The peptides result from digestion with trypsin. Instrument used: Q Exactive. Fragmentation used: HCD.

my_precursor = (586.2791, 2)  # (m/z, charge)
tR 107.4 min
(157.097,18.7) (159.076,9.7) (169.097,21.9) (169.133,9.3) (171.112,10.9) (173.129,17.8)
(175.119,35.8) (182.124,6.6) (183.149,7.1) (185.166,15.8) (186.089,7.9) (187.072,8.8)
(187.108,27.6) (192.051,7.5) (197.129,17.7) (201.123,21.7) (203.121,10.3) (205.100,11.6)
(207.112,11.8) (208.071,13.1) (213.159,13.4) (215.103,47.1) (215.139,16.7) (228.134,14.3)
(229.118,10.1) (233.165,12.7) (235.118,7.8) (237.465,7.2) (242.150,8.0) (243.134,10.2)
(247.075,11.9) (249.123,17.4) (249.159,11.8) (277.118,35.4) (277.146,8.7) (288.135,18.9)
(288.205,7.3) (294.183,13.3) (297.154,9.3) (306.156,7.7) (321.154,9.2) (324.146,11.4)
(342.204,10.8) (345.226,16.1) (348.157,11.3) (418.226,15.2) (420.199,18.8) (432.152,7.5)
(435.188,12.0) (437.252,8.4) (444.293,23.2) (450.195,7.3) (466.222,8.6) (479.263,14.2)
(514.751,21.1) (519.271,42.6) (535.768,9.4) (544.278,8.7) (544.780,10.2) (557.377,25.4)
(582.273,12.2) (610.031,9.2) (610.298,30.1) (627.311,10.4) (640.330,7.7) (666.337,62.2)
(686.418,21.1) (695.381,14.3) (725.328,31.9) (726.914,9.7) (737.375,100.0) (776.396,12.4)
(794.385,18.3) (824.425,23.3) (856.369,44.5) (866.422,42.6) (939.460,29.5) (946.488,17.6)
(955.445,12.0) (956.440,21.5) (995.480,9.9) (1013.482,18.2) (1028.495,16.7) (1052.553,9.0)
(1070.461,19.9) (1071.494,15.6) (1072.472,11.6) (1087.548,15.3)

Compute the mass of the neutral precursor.
M = (m/z − 1.00728) × 2 = 1170.544 Da.

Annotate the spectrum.
175.119 y1 +R
420.199 y3 +MN
519.271 y4 +V
666.337 y5 +F
737.375 y6 +A
866.422 y7 +E
1013.482 y8 +F
159.076 b2 +AS
435.188 b4 +FE
995.480 y8-H2O
288.135 b3-H2O
348.157 int. FEA

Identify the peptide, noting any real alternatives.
{"ASFEAFVMNR": "99%"}
Another precursor seems to contribute: VDVMDMGQFK/2 at m/z 585.27, with b2 215.103, y2 294.183, y4 479.263, y5 610.298, y6 725.328, y7 856.369, y9 1070.461